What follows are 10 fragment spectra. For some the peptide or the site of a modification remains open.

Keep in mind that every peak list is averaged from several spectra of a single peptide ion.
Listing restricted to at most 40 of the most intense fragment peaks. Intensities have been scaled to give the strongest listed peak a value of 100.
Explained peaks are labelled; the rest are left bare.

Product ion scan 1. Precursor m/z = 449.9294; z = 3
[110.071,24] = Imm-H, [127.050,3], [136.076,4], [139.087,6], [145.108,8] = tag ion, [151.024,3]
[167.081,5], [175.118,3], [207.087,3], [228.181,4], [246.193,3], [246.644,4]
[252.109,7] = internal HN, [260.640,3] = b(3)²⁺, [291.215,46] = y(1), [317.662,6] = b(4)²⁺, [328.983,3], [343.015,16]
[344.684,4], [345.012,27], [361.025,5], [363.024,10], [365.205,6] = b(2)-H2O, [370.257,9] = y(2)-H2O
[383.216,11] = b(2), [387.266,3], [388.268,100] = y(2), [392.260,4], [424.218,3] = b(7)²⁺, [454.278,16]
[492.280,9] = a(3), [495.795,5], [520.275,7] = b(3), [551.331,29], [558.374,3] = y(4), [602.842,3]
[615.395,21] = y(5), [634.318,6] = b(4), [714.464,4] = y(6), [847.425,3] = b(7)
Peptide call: (+144.10)-THHNVGGLPK(+144.10)
Probability correct: 99%
Mods: an iTRAQ 4-plex tag on the N-terminus and an iTRAQ 4-plex tag on K10; Theoretical neutral mass: 1346.7663 Da; Taxon: Plasmodium falciparum; Stretches of unproven order: T1-H2

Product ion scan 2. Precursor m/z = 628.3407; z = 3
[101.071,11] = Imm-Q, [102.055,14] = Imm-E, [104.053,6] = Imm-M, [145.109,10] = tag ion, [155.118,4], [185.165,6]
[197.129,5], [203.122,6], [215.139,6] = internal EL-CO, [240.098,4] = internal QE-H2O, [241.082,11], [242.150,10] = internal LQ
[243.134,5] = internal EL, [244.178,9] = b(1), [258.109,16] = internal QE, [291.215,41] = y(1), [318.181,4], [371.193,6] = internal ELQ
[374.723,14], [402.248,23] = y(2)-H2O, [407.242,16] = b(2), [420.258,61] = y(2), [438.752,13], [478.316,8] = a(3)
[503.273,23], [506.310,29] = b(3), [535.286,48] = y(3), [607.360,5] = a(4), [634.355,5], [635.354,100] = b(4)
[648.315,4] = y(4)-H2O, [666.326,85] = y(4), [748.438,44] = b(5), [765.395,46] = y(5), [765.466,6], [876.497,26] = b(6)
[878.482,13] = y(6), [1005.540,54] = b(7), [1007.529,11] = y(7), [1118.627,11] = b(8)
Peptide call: (+144.10)-VYVELQELVMDEK(+144.10)
Probability correct: 99%
Mods: an iTRAQ 4-plex tag on the N-terminus and an iTRAQ 4-plex tag on K13; Theoretical neutral mass: 1882.0001 Da; Stretches of unproven order: none

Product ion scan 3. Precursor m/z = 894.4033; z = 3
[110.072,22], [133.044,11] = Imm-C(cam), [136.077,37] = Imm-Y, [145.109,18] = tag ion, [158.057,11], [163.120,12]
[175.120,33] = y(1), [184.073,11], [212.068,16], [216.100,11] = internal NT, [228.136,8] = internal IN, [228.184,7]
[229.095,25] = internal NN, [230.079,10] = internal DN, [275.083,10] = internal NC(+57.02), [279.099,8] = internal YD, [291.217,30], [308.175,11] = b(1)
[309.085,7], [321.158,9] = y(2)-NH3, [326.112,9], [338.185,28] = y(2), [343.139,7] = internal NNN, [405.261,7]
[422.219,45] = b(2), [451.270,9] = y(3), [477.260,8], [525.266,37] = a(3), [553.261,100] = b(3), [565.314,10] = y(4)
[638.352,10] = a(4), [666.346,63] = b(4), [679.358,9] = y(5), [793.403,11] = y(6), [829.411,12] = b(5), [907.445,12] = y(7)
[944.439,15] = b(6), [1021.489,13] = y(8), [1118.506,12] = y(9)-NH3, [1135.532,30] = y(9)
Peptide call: (+144.10)-YNMIYDNC(+57.02)NTINNNNNNIYR
Probability correct: 99%
Mods: an iTRAQ 4-plex tag on the N-terminus and carbamidomethylation on C8; Theoretical neutral mass: 2680.1880 Da; Taxon: Plasmodium falciparum; Stretches of unproven order: N7-I11

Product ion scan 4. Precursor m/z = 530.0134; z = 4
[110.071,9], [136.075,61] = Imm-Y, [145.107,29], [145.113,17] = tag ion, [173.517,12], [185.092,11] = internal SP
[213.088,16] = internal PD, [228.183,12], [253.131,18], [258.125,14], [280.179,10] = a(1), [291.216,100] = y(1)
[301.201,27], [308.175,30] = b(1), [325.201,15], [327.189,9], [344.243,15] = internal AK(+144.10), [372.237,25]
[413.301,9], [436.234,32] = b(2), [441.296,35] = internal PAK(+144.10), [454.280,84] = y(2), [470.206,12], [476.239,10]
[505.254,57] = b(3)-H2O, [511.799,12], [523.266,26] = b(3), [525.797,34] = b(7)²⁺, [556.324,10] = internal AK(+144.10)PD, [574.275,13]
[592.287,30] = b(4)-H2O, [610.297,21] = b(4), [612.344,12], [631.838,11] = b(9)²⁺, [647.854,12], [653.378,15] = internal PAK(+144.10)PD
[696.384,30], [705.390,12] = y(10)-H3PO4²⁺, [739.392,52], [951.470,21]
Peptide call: (+144.10)-YQSSPAK(+144.10)PDSS(+79.97)FYK(+144.10)
Probability correct: 50%
Runners-up: (+144.10)-YQSSPAK(+144.10)PDS(+79.97)SFYK(+144.10), 45%

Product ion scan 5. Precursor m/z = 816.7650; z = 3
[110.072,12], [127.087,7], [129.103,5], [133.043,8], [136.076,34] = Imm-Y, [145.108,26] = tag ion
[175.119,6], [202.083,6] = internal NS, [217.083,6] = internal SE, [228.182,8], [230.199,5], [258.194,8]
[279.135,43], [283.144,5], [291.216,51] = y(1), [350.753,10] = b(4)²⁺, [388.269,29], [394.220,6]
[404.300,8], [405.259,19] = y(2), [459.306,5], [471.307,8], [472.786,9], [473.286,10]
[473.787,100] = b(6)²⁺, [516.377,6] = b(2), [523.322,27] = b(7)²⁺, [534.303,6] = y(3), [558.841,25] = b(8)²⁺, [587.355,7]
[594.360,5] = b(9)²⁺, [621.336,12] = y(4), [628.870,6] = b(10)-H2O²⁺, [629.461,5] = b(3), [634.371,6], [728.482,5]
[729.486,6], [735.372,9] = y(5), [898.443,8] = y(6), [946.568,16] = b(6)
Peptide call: (+144.10)-VK(+144.10)IAMDVAASEFYNSENK(+144.10)
Probability correct: 99%
Mods: an iTRAQ 4-plex tag on the N-terminus, an iTRAQ 4-plex tag on K2 and an iTRAQ 4-plex tag on K18; Theoretical neutral mass: 2447.2732 Da; Taxon: Plasmodium falciparum; Stretches of unproven order: V1-K2, M5-D6, S10-F12

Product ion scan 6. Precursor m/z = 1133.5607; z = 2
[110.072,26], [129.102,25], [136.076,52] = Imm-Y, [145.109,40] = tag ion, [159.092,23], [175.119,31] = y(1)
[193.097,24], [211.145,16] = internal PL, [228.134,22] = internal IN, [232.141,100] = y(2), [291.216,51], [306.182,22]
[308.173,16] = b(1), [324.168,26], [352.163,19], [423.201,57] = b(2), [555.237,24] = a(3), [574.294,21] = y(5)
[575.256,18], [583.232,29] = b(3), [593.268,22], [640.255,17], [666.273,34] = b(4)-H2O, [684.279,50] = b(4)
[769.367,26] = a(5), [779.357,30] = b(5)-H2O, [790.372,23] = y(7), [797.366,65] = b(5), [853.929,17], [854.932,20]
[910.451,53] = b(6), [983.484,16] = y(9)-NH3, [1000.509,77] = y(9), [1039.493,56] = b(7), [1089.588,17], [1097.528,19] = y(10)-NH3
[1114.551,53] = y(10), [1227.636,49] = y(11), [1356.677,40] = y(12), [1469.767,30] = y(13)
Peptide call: (+144.10)-YDC(+57.02)TLLEINPLSELNDGR
Probability correct: 99%
Mods: an iTRAQ 4-plex tag on the N-terminus and carbamidomethylation on C3; Theoretical neutral mass: 2265.1069 Da; Stretches of unproven order: P10-L11, S12-E13, L14-D16

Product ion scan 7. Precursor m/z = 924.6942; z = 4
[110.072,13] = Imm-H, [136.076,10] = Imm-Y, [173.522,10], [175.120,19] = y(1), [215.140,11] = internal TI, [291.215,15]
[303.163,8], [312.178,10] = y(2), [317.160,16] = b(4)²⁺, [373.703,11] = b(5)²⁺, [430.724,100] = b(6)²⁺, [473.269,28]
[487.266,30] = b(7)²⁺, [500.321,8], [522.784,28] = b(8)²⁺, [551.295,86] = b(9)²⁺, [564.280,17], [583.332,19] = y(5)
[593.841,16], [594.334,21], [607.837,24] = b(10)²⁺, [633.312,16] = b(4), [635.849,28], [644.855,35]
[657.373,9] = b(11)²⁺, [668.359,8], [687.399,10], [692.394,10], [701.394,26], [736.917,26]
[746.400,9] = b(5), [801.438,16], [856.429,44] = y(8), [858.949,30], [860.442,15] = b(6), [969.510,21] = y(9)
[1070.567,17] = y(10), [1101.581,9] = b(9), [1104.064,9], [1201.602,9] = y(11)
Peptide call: (+144.10)-TYSHLNIAGLVGSIDNDFC(+57.02)GTDMTIGTDSALHR
Probability correct: 90%
Mods: an iTRAQ 4-plex tag on the N-terminus and carbamidomethylation on C19; Theoretical neutral mass: 3694.7477 Da; Stretches of unproven order: T1-H4, G12-D22, G26-D28, S29-L31

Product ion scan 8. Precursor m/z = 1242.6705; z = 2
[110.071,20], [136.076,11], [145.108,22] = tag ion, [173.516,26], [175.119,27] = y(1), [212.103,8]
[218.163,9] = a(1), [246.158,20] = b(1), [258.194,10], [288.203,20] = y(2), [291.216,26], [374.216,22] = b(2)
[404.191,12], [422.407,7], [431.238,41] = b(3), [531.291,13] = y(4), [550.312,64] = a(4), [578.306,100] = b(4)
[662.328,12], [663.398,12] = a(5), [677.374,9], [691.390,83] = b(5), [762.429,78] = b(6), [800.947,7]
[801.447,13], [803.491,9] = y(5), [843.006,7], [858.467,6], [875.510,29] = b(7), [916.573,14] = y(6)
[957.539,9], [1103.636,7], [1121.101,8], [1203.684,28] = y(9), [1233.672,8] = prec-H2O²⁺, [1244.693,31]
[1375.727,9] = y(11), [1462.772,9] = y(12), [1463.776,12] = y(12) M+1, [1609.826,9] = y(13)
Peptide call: (+144.10)-TQGFLALFSGDTGEIK(+144.10)NEIR
Probability correct: 99%
Mods: an iTRAQ 4-plex tag on the N-terminus and an iTRAQ 4-plex tag on K16; Theoretical neutral mass: 2483.3264 Da; Stretches of unproven order: G10-D11, T12-E14, N17-E18

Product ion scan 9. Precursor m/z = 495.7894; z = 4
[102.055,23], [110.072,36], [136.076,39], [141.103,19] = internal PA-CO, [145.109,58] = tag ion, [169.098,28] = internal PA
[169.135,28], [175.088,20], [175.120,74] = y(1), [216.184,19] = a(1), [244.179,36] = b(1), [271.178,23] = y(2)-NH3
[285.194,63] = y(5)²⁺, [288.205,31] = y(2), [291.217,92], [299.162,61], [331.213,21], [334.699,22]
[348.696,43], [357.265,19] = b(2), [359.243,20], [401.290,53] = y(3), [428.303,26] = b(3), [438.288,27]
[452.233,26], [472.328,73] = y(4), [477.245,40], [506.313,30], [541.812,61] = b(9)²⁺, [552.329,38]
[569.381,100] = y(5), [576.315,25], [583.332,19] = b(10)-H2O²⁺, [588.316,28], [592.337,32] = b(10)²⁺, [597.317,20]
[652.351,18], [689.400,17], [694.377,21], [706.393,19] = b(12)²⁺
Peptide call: (+144.10)-VIAATNRPDTLDPALLR
Probability correct: 99%
Mods: an iTRAQ 4-plex tag on the N-terminus; Theoretical neutral mass: 1979.1286 Da; Stretches of unproven order: A4-D9, L11-D12

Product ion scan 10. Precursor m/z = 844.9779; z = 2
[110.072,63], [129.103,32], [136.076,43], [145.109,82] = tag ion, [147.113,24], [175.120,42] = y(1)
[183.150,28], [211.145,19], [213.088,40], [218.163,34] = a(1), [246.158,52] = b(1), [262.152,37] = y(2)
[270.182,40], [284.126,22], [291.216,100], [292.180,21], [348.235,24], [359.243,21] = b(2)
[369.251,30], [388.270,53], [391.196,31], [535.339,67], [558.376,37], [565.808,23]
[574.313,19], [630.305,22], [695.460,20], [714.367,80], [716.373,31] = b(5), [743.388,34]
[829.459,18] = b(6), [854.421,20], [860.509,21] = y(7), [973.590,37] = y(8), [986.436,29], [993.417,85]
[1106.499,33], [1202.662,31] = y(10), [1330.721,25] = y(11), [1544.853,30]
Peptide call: (+144.10)-TIQNDIMLLQLSR
Probability correct: 99%
Mods: an iTRAQ 4-plex tag on the N-terminus; Theoretical neutral mass: 1687.9413 Da; Stretches of unproven order: N4-D5, M7-L11

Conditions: Sampled organism(s): Plasmodium falciparum. Fragmented by HCD.